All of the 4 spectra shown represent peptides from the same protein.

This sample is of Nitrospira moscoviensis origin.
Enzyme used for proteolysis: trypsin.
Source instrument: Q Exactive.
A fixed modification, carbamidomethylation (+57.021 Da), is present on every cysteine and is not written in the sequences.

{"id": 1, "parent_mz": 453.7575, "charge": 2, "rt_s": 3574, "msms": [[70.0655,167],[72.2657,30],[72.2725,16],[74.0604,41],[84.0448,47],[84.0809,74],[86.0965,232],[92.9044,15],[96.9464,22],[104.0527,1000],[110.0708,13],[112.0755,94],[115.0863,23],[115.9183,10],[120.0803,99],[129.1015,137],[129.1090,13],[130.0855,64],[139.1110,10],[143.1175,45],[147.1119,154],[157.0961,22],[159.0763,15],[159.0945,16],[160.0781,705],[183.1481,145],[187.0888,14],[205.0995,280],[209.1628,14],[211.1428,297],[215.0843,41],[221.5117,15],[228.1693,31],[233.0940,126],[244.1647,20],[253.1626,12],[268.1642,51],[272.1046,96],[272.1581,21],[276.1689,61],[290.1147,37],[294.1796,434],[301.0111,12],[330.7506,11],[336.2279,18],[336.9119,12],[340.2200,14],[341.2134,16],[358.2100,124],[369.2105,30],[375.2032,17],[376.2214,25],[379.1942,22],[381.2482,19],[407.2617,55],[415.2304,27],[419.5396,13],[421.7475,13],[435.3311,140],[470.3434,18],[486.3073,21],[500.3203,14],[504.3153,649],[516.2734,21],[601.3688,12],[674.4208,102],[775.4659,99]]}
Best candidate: MTGIPLFK
Match confidence: confident, 99%
Identified fragments: 70.07: P immonium, 74.06: T immonium, 84.08: K-NH3 immonium, 86.10: L/I immonium, 104.05: M immonium, 120.08: F immonium, 129.10: y1-H2O, 130.09: y1-NH3, 147.11: y1, 159.08: int TG, 183.15: int IP-CO, 205.10: a2, 211.14: int IP, 215.08: b2-H2O, 233.09: b2, 268.16: int GIP, 272.10: b3-H2O, 272.16: int TGI, 276.17: y2-H2O, 290.11: b3, 294.18: y2, 358.21: int PLF, 369.21: int TGIP, 381.25: int GIPL, 407.26: y3, 486.31: y4-H2O, 504.32: y4, 674.42: y6, 775.47: y7

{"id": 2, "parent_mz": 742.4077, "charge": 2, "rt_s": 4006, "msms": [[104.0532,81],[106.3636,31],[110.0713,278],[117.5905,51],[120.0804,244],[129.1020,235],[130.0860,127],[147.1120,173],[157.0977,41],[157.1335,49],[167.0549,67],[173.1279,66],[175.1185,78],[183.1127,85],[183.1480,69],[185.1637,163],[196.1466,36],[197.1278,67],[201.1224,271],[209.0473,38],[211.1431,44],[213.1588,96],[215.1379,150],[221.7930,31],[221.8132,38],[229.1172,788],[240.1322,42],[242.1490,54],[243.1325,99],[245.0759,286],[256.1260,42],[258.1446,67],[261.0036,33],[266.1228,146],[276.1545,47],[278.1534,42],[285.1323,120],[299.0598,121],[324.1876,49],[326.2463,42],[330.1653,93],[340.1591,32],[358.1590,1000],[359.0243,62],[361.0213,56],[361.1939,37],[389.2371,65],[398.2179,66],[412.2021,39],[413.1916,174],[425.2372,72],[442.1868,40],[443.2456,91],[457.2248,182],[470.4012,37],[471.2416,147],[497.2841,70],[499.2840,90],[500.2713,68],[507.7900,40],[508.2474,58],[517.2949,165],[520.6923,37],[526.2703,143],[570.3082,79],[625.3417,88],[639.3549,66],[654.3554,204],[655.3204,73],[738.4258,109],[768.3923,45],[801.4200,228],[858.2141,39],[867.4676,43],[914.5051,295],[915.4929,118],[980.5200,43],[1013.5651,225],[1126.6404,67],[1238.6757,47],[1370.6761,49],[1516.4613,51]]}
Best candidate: IDEIVIFHQLEK
Match confidence: confident, 99%
Identified fragments: 110.07: H immonium, 120.08: F immonium, 129.10: y1-H2O, 130.09: y1-NH3, 147.11: y1, 185.16: int IV-CO, 201.12: a2, 213.16: int IV, 215.14: int EI-CO, 229.12: b2, 242.15: int QL, 243.13: int EI, 245.08: int DE, 258.14: y2-H2O, 266.12: int HQ, 276.15: y2, 285.13: int FH, 330.17: a3, 358.16: b3, 389.24: y3, 398.22: int IFH, 413.19: int FHQ, 443.25: a4, 457.22: int DEIV, 471.24: b4, 497.28: int VIFH, 499.28: y4-H2O, 500.27: y4-NH3, 508.25: int HQLE, 517.29: y4, 526.27: int IFHQ, 570.31: b5, 654.36: y5, 801.42: y6, 914.51: y7, 1013.57: y8, 1238.68: y10-NH3

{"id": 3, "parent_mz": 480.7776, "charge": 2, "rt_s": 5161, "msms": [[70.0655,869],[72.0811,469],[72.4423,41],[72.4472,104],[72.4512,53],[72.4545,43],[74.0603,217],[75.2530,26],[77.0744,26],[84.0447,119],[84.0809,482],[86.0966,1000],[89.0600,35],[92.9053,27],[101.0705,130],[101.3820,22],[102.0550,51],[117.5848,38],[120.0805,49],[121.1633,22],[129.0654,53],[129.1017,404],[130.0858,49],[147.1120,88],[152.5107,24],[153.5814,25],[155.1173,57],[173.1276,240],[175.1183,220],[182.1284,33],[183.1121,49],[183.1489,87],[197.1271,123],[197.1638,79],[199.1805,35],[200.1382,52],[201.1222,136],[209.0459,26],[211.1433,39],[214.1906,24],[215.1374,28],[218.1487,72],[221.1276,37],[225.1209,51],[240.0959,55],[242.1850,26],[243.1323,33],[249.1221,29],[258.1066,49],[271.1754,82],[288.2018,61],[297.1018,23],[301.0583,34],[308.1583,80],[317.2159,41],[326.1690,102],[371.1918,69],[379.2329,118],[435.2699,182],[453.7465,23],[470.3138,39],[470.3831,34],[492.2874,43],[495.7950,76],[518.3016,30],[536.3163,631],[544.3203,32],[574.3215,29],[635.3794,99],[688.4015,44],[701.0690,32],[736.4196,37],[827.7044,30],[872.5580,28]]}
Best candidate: (-17.03)-QLTVTFLR
Match confidence: confident, 99%
Identified fragments: 72.08: V immonium, 74.06: T immonium, 84.04: a1, 86.10: L/I immonium, 101.07: Q immonium, 120.08: F immonium, 173.13: int TV-CO, 175.12: y1, 183.11: int TV-H2O, 197.13: a2, 201.12: int TV, 215.14: int LT, 221.13: int TF-CO, 225.12: b2, 249.12: int TF, 271.18: y2-NH3, 288.20: y2, 308.16: b3-H2O, 326.17: b3, 435.27: y3, 518.30: y4-H2O, 536.32: y4, 635.38: y5

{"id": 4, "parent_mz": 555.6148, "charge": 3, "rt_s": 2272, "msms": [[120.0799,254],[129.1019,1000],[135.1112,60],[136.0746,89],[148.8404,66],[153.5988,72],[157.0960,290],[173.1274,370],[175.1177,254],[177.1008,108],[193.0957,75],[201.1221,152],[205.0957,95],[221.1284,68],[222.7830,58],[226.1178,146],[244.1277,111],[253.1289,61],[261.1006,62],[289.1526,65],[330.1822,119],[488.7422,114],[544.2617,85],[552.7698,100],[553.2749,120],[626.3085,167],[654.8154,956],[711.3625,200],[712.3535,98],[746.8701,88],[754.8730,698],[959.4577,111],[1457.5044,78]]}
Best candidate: GVSLGFQSTEGEAARR
Match confidence: confident, 99%
Identified fragments: 120.08: F immonium, 129.10: a2, 157.10: b2, 173.13: int SL-CO, 175.12: y1, 177.10: int GF-CO, 201.12: int SL, 205.10: int GF, 226.12: b3-H2O, 244.13: b3, 330.18: y6²⁺, 488.74: y9²⁺, 544.26: y10-NH3²⁺, 552.77: y10²⁺, 553.27: y10²⁺ M+1, 626.31: y11²⁺, 654.82: y12²⁺, 711.36: y13²⁺, 754.87: y14²⁺, 959.46: y9-NH3

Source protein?
Negative regulator of genetic competence ClpC/MecB (clpC, A0A0K2GD33).

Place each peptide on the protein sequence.
QLTVTFLR (137-144), MTGIPLFK (480-487), GVSLGFQSTEGEAARR (665-680), IDEIVIFHQLEK (701-712).

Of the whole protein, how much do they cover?
Residues covered: 44; residues in the protein: 808; coverage: 5%.